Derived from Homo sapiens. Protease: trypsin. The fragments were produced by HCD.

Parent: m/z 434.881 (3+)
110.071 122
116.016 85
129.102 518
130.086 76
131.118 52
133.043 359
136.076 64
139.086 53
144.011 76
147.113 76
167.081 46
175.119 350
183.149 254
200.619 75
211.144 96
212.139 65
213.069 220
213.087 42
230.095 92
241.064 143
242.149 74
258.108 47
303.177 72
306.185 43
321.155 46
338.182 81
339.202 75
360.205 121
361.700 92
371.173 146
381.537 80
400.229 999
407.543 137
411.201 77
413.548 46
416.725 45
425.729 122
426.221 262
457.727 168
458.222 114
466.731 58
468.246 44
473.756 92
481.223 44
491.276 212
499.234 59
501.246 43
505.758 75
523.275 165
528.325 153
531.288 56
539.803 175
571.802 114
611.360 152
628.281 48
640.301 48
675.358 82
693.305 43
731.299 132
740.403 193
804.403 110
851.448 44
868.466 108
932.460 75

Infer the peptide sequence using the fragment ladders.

Charge 3+ and m/z 434.881 put the neutral mass of the precursor at 1301.621 Da.

y series from the C-terminal end, starting value H2O + H+ (19.018):
y1 175.119: +156.101 = R
y2 303.177: +128.058 = Q
y3 400.229: +97.052 = P
y4 528.325: +128.096 = K
y5 675.358: +147.033 = M(+15.99)
y6 804.403: +129.045 = E
y7 932.460: +128.057 = Q
From the end of the y ladder to the whole peptide (MH+): 370.17 = residues left unassigned

b ladder, read from the N-terminal end, beginning with a proton (1.007):
b 371.173: +370.166 = residues left unassigned
b 499.234: +128.061 = Q

These singly charged ions give only part of the sequence: {370.166}QEM[Oxidation]KPQR.

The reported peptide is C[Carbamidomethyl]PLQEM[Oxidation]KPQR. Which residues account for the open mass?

370.166: C[Carbamidomethyl]PL, 370.167 by calculation
Its calculated mass is 1301.622 Da, and the precursor gives 1301.621.

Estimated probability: 99%
Annotation:
a1 133.043
y1 175.119
internal-PL-CO 183.149
y3 2+ 200.619
internal-PL 211.144
a2 230.095
internal-LQ 242.149
internal-QE 258.108
y2 303.177
y5-CH4SO 2+ 306.185
y5 2+ 338.182
internal-PLQ 339.202
b3 371.173
y9 3+ 381.537
y3 400.229
precursor-CH4SO 3+ 413.548
y7-H2O 2+ 457.727
y7-NH3 2+ 458.222
y7 2+ 466.731
internal-PLQE 468.246
b4-H2O 481.223
y8-CH4SO 2+ 491.276
b4 499.234
internal-M[Oxidation]KPQ 501.246
y8 2+ 523.275
y4 528.325
y9-CH4SO 2+ 539.803
y9 2+ 571.802
y5-CH4SO 611.360
y5 675.358
y6-CH4SO 740.403
y6 804.403
y7-CH4SO 868.466
y7 932.460